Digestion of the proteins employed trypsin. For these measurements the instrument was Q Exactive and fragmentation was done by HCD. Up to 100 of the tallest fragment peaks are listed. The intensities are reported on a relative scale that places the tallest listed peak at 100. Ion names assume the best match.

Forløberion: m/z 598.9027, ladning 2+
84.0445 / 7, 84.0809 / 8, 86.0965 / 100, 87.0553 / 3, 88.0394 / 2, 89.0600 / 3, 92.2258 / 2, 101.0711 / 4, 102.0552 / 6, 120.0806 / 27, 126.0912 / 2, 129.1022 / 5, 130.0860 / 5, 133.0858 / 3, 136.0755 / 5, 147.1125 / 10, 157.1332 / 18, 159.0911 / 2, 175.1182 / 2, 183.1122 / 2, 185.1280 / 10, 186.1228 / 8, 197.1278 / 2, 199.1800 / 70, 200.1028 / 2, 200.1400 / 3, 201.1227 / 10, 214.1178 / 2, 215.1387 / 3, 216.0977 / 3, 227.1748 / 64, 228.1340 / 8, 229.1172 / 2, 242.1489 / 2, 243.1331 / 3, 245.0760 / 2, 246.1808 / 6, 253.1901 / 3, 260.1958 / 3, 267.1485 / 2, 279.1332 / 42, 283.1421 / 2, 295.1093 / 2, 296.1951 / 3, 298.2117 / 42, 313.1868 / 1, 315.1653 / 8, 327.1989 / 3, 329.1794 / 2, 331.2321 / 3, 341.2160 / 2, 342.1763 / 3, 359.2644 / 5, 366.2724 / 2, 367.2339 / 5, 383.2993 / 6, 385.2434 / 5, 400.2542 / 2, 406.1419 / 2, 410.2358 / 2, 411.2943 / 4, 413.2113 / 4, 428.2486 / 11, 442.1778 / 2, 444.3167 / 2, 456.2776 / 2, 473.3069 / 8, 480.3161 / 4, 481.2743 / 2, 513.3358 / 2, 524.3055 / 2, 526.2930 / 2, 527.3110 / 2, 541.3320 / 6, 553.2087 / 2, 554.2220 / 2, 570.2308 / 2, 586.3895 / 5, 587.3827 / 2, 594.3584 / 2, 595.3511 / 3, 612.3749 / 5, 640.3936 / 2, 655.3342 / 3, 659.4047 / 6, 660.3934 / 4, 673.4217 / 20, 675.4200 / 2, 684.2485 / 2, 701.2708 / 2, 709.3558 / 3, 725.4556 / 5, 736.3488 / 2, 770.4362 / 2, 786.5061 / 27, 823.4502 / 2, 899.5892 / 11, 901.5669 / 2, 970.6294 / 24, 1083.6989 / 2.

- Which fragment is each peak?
  y1 +K	147.11
y2 +V	246.18
y3 +I	359.26
y4 +N	473.31
y5 +L	586.39
y6 +S	673.42
y7 +L	786.51
y8 +I	899.59
y9 +A	970.63
b2 +LL	227.17
b3 +A	298.21
b4 +I	411.29
y1-H2O	129.10
y1-NH3	130.09
y4-NH3	456.28
y7-NH3^2+	385.24
a2	199.18
a4	383.30
int(LA-CO)	157.13
int(LS-H2O)	183.11
int(LA)	185.13
int(LN-CO)	200.14
int(LS)	201.12
int(LN)	228.13
int(SLN)	315.17
int(NIV)	327.20
int(LNI)	341.22
int(LSLN)	428.25
Imm-K-NH3	84.08
Imm-L/I	86.10
Imm-N	87.06

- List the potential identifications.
  1. LLAILSLNIVK, 99%
Further peaks fit a co-eluting peptide: NVQALEIELQSQLALK (3+, m/z 599.68): b2 214.12, y2 260.20, y3 331.23, b3 342.18, b4 413.21, y4 444.32, b5 526.29, b6 655.33, y6 659.40